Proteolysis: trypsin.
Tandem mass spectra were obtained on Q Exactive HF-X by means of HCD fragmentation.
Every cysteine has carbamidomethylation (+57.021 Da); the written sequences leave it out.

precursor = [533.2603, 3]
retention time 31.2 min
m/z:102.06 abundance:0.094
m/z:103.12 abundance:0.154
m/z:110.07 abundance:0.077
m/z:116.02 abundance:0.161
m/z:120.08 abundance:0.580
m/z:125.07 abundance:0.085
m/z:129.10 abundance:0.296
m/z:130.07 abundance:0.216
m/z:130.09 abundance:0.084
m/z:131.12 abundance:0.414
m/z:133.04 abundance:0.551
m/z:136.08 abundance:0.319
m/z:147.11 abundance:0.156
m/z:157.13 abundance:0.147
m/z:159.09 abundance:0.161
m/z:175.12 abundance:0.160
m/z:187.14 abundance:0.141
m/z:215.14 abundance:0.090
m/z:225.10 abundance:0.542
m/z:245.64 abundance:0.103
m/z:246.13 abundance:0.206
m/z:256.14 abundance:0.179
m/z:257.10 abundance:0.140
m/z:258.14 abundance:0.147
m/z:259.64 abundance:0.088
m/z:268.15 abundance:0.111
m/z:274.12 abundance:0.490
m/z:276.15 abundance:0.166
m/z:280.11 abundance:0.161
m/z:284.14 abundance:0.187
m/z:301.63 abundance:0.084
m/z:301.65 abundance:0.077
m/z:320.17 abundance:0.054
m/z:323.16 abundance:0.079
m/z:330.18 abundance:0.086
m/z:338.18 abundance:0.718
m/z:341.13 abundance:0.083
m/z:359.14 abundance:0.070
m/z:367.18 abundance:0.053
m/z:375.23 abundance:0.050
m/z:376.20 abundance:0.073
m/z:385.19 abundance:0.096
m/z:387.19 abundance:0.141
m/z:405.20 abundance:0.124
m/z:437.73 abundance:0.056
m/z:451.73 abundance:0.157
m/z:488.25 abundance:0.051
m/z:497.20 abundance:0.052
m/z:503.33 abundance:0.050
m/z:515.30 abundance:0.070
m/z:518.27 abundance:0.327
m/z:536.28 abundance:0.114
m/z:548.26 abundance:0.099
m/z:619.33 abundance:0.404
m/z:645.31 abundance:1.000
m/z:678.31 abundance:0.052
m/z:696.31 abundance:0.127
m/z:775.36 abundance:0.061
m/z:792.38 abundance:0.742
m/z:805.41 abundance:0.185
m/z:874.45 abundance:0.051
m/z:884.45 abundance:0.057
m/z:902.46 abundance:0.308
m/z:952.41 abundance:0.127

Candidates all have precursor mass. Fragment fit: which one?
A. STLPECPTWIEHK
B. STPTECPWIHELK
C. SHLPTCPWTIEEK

Choose C, SHLPTCPWTIEEK. Matched fragment ions of the b and y series: 1 for A, 2 for B and 11 for C.

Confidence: 99%
Explained peaks: {"immonium E": 102.06, "immonium H": 110.07, "y1-H2O": 129.10, "y1-NH3": 130.09, "immonium C(cam)": 133.04, "y1": 147.11, "immonium W": 159.09, "b2": 225.10, "y2-H2O": 258.14, "b5-H2O++": 259.64, "y2": 276.15, "b3-H2O": 320.17, "b3": 338.18, "internal-PTC-H2O": 341.13, "internal-PTC": 359.14, "internal-PWT-H2O": 367.18, "internal-PWT": 385.19, "y3-H2O": 387.19, "y3": 405.20, "y7++": 451.73, "b5": 536.28, "y5": 619.33, "b6-H2O": 678.31, "b6": 696.31, "b7-H2O": 775.36, "y6": 805.41, "y7-H2O": 884.45, "y7": 902.46}